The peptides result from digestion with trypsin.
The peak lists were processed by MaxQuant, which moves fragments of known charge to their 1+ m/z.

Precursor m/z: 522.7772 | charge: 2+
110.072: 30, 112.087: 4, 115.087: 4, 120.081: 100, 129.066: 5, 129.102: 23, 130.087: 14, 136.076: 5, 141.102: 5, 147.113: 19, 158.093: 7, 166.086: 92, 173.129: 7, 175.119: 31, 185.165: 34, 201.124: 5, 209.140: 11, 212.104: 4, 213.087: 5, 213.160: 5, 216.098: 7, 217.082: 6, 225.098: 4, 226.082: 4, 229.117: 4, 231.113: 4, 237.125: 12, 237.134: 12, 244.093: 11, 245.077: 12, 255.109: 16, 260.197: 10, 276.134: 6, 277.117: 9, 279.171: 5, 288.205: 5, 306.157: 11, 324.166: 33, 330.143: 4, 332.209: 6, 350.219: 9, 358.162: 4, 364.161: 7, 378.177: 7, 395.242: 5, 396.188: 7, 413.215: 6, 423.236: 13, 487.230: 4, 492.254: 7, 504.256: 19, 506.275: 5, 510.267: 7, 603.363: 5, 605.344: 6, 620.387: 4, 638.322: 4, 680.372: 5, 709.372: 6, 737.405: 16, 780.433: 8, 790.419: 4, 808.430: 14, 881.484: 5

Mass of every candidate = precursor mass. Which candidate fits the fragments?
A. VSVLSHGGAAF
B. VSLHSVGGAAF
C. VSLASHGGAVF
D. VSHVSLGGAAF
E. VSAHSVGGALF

D - VSHVSLGGAAF.

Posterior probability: 99%
Ions assigned:
| m/z | ion |
|---|---|
| 110.072 | H immonium |
| 120.081 | F immonium |
| 129.066 | int. GA |
| 166.086 | y(1) |
| 173.129 | int. SL-CO |
| 201.124 | int. SL |
| 209.140 | int. HV-CO |
| 225.098 | int. SH |
| 237.125 | y(2) |
| 237.134 | int. HV |
| 306.157 | b(3)-H2O |
| 324.166 | b(3) |
| 395.242 | a(4) |
| 423.236 | b(4) |
| 492.254 | b(5)-H2O |
| 510.267 | b(5) |
| 605.344 | b(6)-H2O |
| 680.372 | b(7) |
| 780.433 | a(9) |
| 790.419 | b(9)-H2O |
| 808.430 | b(9) |